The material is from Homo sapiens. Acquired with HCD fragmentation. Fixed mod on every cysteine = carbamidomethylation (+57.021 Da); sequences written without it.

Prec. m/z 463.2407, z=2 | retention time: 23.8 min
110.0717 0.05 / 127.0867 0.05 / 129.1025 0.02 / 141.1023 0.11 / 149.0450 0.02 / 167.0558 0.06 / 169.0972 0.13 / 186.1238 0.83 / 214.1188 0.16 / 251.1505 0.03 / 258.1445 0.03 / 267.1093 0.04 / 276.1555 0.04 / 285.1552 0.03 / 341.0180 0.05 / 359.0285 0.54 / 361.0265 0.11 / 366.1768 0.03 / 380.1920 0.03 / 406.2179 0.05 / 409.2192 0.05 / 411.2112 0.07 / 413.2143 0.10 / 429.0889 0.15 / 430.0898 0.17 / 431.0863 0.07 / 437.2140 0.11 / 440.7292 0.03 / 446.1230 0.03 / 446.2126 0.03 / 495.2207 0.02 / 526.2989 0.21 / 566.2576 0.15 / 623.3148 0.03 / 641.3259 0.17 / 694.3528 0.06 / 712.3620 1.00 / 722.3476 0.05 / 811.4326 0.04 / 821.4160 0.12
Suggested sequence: NVADLHEK
Match confidence: confident, 99%
Elemental formula: C39H64N12O14 | Calculated mass: 924.4665 Da | Mass error: +0.4 ppm | Explained intensity: 61% | Protein: Proteasome subunit beta type-5 (PSMB5, P28074) | Precursor neutral mass: 924.467 Da
What each peak is:
110.0717: H immonium
129.1025: y1-18
186.1238: a2
214.1188: b2
251.1505: int. LH
258.1445: y2-18
267.1093: int. HE
276.1555: y2
285.1552: b3
366.1768: int. DLH
380.1920: int. LHE
406.2179: y7^2
413.2143: y3
437.2140: int. ADLH
495.2207: int. DLHE
526.2989: y4
623.3148: y5-18
641.3259: y5
694.3528: y6-18
712.3620: y6
811.4326: y7